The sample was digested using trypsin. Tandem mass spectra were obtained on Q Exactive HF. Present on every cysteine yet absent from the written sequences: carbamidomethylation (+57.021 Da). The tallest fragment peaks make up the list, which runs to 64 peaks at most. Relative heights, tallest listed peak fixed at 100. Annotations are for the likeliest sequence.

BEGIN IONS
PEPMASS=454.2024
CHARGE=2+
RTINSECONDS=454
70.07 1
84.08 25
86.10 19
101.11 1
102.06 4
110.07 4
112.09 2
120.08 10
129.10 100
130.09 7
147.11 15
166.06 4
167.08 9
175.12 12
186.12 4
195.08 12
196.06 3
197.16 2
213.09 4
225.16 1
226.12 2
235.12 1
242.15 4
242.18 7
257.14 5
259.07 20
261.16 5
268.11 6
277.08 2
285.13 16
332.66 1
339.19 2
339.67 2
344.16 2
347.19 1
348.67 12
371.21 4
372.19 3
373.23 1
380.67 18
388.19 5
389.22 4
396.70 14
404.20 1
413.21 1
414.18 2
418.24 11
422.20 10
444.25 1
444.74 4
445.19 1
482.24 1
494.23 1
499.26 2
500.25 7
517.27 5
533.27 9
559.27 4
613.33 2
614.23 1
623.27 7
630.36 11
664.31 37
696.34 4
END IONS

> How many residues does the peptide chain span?
Number of residues: 7.

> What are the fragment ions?
147.11 (y1 +K), 347.19 (y3 +AE), 494.23 (y4 +M[+15.9949]), 623.27 (y5 +E), 380.67 (y6^2+ +H), 285.13 (b2 +FH), 414.18 (b3 +E), 129.10 (y1-18), 130.09 (y1-17), 559.27 (y5-64), 348.67 (y6-64^2+), 257.14 (a2), 422.20 (precursor-64^2+), 84.08 (imm K-17), 101.11 (imm K), 102.06 (imm E), 110.07 (imm H), 120.08 (imm F)

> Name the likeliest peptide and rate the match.
FHEM[+15.9949]AEK (confident)

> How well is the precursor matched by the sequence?
Taking 454.2026 as the calculated m/z, the error equals -0.3 ppm.

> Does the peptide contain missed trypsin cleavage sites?
No.

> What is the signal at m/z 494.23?
m/z 494.23 is due to y4, that is, the last 4 residues (MAEK), charge 1+.